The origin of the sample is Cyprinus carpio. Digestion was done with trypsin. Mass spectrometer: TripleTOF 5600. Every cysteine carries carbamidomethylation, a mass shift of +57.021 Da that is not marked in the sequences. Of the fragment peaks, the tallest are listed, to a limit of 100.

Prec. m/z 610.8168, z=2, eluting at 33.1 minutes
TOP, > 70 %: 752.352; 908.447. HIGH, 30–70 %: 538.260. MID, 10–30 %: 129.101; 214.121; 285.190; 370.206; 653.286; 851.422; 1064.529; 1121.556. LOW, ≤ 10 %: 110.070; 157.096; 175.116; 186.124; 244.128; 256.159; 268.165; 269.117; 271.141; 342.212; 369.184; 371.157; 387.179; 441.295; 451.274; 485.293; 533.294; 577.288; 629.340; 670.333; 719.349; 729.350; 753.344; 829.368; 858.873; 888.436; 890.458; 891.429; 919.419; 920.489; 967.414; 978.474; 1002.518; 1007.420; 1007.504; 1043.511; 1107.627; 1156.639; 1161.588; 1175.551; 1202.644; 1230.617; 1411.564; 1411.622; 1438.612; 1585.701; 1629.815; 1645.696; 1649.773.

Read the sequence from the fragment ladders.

Precursor: m/z 610.8168; charge: 2+; neutral mass: 1219.619 Da.

y ions: C-terminus first, starting mass water plus a proton (19.018):
y1 175.116: +156.098 = R
y? 538.260: +363.144 = an open gap
y? 653.286: +115.026 = D
y? 752.352: +99.066 = V
y? 851.422: +99.070 = V
y? 908.447: +57.025 = G
y? 1007.504: +99.057 = V
y? 1064.529: +57.025 = G
y? 1121.556: +57.027 = G
Gap between the last y ion and the whole peptide (MH+): 99.07 = V

b-ion series, N-terminus onward, starting at 1.007 (a proton):
b? 157.096: +156.089 = a gap (could be R, or G + V, in either order)
b? 214.121: +57.025 = G
b? 370.206: +156.085 = a gap (could be R, or G + V, in either order)

The steps fix VGGVGVVD[363.144]R, where a mass stands for residues that they leave open.

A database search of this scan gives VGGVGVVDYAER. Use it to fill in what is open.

YAE weighs 363.143, for the gap of 363.144.
The peptide's calculated mass is 1219.620 Da.

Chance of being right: 0.99
Assignments:
| m/z | ion |
|---|---|
| 129.101 | a2 |
| 157.096 | b2 |
| 175.116 | y1 |
| 186.124 | a3 |
| 214.121 | b3 |
| 271.141 | internal GGVG |
| 342.212 | a5 |
| 370.206 | b5 |
| 538.260 | y4 |
| 653.286 | y5 |
| 752.352 | y6 |
| 851.422 | y7 |
| 891.429 | y8-NH3 |
| 908.447 | y8 |
| 1007.504 | y9 |
| 1064.529 | y10 |
| 1121.556 | y11 |